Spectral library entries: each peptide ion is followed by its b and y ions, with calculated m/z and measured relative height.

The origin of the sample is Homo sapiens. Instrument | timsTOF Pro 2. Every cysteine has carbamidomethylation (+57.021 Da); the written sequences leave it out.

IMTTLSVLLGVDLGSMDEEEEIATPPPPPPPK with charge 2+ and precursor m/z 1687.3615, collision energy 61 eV
535.3239 / 59 (y(5))
632.3766 / 100 (y(6))
826.4822 / 93 (y(8))
859.4957 / 55 (b(8))
927.5298 / 42 (y(9))
998.5670 / 49 (y(10))
1029.6013 / 63 (b(10))
1111.6510 / 41 (y(11))
1128.6697 / 41 (b(11))

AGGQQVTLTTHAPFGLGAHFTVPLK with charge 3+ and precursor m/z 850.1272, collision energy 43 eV
314.1459 / 87 (b(4))
357.2496 / 72 (y(3))
485.2794 / 100 (y(9)^2)
541.2729 / 76 (b(6))
557.3657 / 36 (y(5))
583.3016 / 81 (b(12)^2)
642.3206 / 32 (b(7))
692.3928 / 92 (y(13)^2)
704.4341 / 23 (y(6))
727.9114 / 70 (y(14)^2)
733.8730 / 68 (b(15)^2)
755.4046 / 42 (b(8))
796.4408 / 70 (y(15)^2)
841.4930 / 49 (y(7))
846.9647 / 89 (y(16)^2)
856.4523 / 33 (b(9))
897.4885 / 71 (y(17)^2)
912.5302 / 29 (y(8))
957.5000 / 48 (b(10))
996.5079 / 56 (b(20)^2)
1004.5544 / 77 (y(19)^2)
1054.0886 / 61 (y(20)^2)
1096.5660 / 70 (b(22)^2)
1118.1179 / 56 (y(21)^2)
1139.6571 / 31 (y(11))
1165.5961 / 50 (b(12))
1383.7783 / 28 (y(13))

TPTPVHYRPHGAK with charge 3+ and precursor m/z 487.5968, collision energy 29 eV
300.1554 / 42 (b(3))
483.2568 / 54 (y(8)^2)
509.2831 / 53 (y(5))
532.7911 / 44 (y(9)^2)
581.3174 / 100 (y(10)^2)
631.8412 / 37 (y(11)^2)
665.3842 / 51 (y(6))
680.3677 / 24 (y(12)^2)
828.4475 / 16 (y(7))
965.5064 / 32 (y(8))
1161.6276 / 27 (y(10))
1359.7280 / 4 (y(12))

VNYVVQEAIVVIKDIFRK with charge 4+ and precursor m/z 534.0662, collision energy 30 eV
377.1819 / 59 (b(3))
476.2504 / 100 (b(4))
509.8240 / 50 (y(8)^2)
559.3582 / 97 (y(9)^2)
563.3664 / 41 (y(4))
575.3188 / 46 (b(5))
615.9003 / 84 (y(10)^2)
678.3933 / 22 (y(5))
703.3774 / 39 (b(6))
806.4883 / 78 (y(6))
903.4570 / 63 (b(8))
919.5724 / 40 (y(7))
1018.6407 / 98 (y(8))
1117.7092 / 70 (y(9))

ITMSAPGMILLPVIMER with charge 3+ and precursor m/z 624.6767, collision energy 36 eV
346.1795 / 47 (b(3))
435.2020 / 18 (y(3))
548.2861 / 18 (y(4))
647.3545 / 25 (y(5))
658.3229 / 10 (b(7))
744.4073 / 100 (y(6))
789.3633 / 38 (b(8))
829.4456 / 4 (y(15)^2)
857.4913 / 26 (y(7))
902.4474 / 27 (b(9))
970.5754 / 32 (y(8))

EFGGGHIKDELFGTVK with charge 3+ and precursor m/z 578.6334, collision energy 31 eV
246.1812 / 24 (y(2))
276.1630 / 14 (y(5)^2)
277.1183 / 16 (b(2))
347.2289 / 18 (y(3))
404.2504 / 22 (y(4))
471.2274 / 18 (b(9)^2)
518.7873 / 18 (y(9)^2)
551.3188 / 62 (y(5))
575.3293 / 26 (y(10)^2)
585.2416 / 11 (b(6))
643.8588 / 7 (y(11)^2)
664.4028 / 15 (y(6))
672.3695 / 17 (y(12)^2)
698.3256 / 13 (b(7))
700.8802 / 25 (y(13)^2)
729.3910 / 100 (y(14)^2)
793.4454 / 16 (y(7))
794.3937 / 13 (b(15)^2)
802.9252 / 40 (y(15)^2)
826.4206 / 17 (b(8))
908.4724 / 32 (y(8))
1036.5674 / 10 (y(9))
1070.4901 / 16 (b(10))
1149.6514 / 2 (y(10))
1183.5742 / 12 (b(11))

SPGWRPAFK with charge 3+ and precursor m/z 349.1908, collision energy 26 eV
294.1812 / 42 (y(2))
365.2183 / 29 (y(3))
428.1928 / 28 (b(4))
431.2401 / 29 (y(7)^2)
462.2711 / 28 (y(4))
479.7665 / 38 (y(8)^2)
584.2939 / 31 (b(5))
618.3722 / 36 (y(5))
804.4515 / 18 (y(6))
861.4730 / 100 (y(7))

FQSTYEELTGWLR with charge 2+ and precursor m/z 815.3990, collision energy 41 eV
276.1343 / 34 (b(2))
288.2030 / 29 (y(2))
363.1663 / 79 (b(3))
464.2140 / 49 (b(4))
474.2823 / 32 (y(3))
531.3038 / 100 (y(4))
627.2773 / 16 (b(5))
632.3515 / 70 (y(5))
745.4355 / 89 (y(6))
756.3199 / 26 (b(6))
874.4781 / 67 (y(7))
885.3625 / 17 (b(7))
998.4465 / 9 (b(8))
1003.5208 / 59 (y(8))
1099.4943 / 28 (b(9))
1166.5841 / 36 (y(9))
1267.6317 / 46 (y(10))
1342.5950 / 21 (b(11))
1354.6638 / 69 (y(11))

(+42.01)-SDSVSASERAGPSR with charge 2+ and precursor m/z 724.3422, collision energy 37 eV
518.2093 / 86 (b(5))
589.2464 / 100 (b(6))
1116.5756 / 36 (y(11))
1186.5334 / 66 (b(12))
1273.5656 / 76 (b(13))

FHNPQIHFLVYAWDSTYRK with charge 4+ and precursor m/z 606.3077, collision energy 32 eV
285.1346 / 30 (b(2))
303.2139 / 72 (y(2))
399.1775 / 64 (b(3))
437.7196 / 46 (b(7)^2)
466.2773 / 49 (y(3))
478.2352 / 72 (y(7)^2)
511.2538 / 60 (b(8)^2)
513.7538 / 51 (y(8)^2)
567.3250 / 45 (y(4))
567.7958 / 59 (b(9)^2)
617.3300 / 34 (b(10)^2)
644.8196 / 47 (y(10)^2)
654.3569 / 100 (y(5))
698.8617 / 43 (b(11)^2)
734.3802 / 69 (b(12)^2)
737.3729 / 14 (b(6))
769.3839 / 41 (y(6))
843.4254 / 17 (y(13)^2)
955.4632 / 15 (y(7))
1026.5004 / 22 (y(8))
1189.5636 / 13 (y(9))

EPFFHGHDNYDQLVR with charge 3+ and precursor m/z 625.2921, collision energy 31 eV
274.1874 / 40 (y(2))
387.2714 / 33 (y(3))
515.3300 / 60 (y(4))
521.2394 / 54 (b(4))
580.2782 / 54 (y(9)^2)
608.7889 / 92 (y(10)^2)
622.7596 / 63 (b(10)^2)
630.3569 / 100 (y(5))
658.2984 / 30 (b(5))
677.3184 / 34 (y(11)^2)
680.2731 / 29 (b(11)^2)
744.3024 / 25 (b(12)^2)
750.8525 / 48 (y(12)^2)
793.4203 / 47 (y(6))
824.3868 / 44 (y(13)^2)
850.3786 / 13 (b(14)^2)
872.9131 / 31 (y(14)^2)
907.4632 / 21 (y(7))
1022.4902 / 26 (y(8))
1081.4486 / 28 (b(9))
1216.5706 / 41 (y(10))

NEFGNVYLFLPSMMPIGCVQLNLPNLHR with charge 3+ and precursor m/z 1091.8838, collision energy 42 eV
391.1612 / 79 (b(3))
448.1827 / 77 (b(4))
636.3576 / 39 (y(5))
661.2940 / 73 (b(6))
824.3574 / 36 (b(7))
881.4662 / 64 (y(15)^2)
937.4414 / 100 (b(8))
1039.0288 / 59 (y(18)^2)
1095.5708 / 35 (y(19)^2)
1197.5939 / 57 (b(10))
1225.6471 / 39 (y(21)^2)
1307.1787 / 67 (y(22)^2)
1550.2662 / 21 (b(27)^2)